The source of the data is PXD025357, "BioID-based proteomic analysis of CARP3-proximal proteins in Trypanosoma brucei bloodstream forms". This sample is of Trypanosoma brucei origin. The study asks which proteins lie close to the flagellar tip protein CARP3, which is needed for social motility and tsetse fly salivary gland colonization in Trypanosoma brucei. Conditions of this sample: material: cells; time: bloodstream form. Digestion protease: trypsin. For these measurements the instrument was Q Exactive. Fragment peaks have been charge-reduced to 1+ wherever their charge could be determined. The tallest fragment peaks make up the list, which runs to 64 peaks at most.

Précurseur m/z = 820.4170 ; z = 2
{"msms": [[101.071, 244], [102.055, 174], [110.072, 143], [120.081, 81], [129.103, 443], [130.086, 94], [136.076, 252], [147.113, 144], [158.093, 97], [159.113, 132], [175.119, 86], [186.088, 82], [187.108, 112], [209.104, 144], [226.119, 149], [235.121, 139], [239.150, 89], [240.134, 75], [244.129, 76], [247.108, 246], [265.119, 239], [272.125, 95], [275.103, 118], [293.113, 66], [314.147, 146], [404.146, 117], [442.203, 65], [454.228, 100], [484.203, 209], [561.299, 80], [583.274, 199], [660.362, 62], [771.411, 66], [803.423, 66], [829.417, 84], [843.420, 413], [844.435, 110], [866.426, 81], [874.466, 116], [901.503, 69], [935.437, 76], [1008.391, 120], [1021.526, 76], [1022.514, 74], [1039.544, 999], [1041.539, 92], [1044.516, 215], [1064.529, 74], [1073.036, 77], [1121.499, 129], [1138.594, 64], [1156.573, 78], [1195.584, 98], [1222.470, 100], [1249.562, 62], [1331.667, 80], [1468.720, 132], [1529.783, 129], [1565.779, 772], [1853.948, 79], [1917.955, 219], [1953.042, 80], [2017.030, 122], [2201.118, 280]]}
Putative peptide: DGVETVPVPQLDQDK
Match confidence: 90%
Mods: none; Theoretical neutral mass: 1638.8101 Da; Mass error: +5.7 ppm; Intensity explained: 35%; Bond coverage: 5 of 14; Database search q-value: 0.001; Measured neutral mass: 1638.819 Da; Order not shown by the fragments: D1-V3, E4-V6, P7-V8, P9-Q10, L11-D14
Fragment matches:
147.113: y1
843.420: y7
1039.544: y9
272.125: b3
1022.514: b10
129.103: y1-H2O
130.086: y1-NH3
1021.526: y9-H2O
561.299: y10-NH3²⁺
484.203: b5-H2O
583.274: b6-H2O
244.129: a3
454.228: internal PQLD
101.071: imm(Q)
102.055: imm(E)